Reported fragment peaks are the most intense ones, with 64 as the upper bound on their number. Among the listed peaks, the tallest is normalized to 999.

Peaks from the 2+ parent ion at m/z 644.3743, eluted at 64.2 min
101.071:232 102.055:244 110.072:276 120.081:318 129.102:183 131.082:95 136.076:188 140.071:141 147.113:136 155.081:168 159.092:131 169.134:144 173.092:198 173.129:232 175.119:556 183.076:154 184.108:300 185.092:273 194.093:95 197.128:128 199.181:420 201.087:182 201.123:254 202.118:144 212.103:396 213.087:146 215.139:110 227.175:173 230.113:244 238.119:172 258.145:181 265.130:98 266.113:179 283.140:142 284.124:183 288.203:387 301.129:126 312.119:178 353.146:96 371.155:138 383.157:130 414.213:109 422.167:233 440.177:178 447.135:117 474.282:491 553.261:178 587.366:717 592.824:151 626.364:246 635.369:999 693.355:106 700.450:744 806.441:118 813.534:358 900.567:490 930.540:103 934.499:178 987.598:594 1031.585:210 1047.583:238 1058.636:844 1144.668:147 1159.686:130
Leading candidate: QTASSLLLWLR
Confidence: 0.99
Formula: C59H98N16O16 | Precursor mass error: -0.5 ppm | Share of listed intensity explained: 60% | Cleavages seen: 10 of 10 | Species: Mus musculus
Fragment ions:
* 101.071 = a1
* 155.081 = internal TA-H2O
* 159.092 = imm W
* 173.092 = internal TA
* 173.129 = internal SL-CO
* 175.119 = y1
* 199.181 = internal LL-CO
* 201.123 = internal SL
* 202.118 = a2
* 212.103 = b2-H2O
* 213.087 = b2-NH3
* 227.175 = internal LL
* 230.113 = b2
* 283.140 = b3-H2O
* 284.124 = b3-NH3
* 288.203 = y2
* 371.155 = b4-NH3
* 474.282 = y3
* 587.366 = y4
* 635.369 = precursor-H2O²⁺
* 700.450 = y5
* 813.534 = y6
* 900.567 = y7
* 987.598 = y8
* 1058.636 = y9
* 1159.686 = y10

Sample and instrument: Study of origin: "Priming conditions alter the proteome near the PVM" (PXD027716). Derived from Mus musculus. Sample details: strain: T. gondii ME49 expressing GFP and luciferase; material: bone marrow-derived dendritic cells; treatment: Toxoplasma gondii infection; time: 2 h post-infection. Proteins were digested with trypsin. The fragmentation method was HCD, and the measurements were made on Q Exactive HF.